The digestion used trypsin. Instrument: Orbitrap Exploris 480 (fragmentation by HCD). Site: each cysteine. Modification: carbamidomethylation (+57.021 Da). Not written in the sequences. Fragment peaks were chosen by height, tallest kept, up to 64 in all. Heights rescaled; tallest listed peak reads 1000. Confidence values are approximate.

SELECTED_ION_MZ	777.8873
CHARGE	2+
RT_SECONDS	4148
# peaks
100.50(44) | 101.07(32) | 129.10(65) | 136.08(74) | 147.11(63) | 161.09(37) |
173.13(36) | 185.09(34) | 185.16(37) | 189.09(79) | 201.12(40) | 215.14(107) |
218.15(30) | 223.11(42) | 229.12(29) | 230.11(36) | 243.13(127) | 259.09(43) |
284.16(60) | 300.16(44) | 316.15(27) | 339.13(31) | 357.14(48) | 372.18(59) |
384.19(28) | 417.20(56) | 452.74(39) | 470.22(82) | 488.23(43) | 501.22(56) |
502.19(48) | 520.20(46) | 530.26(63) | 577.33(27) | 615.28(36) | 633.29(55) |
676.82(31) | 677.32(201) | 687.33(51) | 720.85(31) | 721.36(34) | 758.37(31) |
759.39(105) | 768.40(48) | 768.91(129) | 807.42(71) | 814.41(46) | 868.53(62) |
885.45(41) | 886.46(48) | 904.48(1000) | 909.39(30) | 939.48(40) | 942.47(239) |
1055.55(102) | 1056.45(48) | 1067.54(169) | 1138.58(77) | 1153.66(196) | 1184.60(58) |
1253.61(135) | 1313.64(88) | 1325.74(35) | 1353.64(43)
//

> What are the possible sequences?
1. TSIDAYPPYSIEAK	confident

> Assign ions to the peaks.
147.11 is y1, 218.15 is y2, 807.42 is y7, 904.48 is y8, 452.74 is y8^2+, 1067.54 is y9, 1138.58 is y10, 1253.61 is y11, 189.09 is b2, 417.20 is b4, 488.23 is b5, 129.10 is y1-18, 201.12 is y2-17, 886.46 is y8-18, 284.16 is b3-18, 470.22 is b5-18, 633.29 is b6-18, 161.09 is a2, 229.12 is internal ID, 300.16 is internal IDA, 316.15 is internal SID, 687.33 is internal PPYSIE, 136.08 is immonium Y
Likely co-fragmented peptide: IEEELGANAVYGYK [z=2] - 243.13 is b2, 372.18 is b3, 501.22 is b4, 530.26 is y4, 814.41 is y7, 885.45 is y8, 942.47 is y9, 1055.55 is y10, 1184.60 is y11, 1313.64 is y12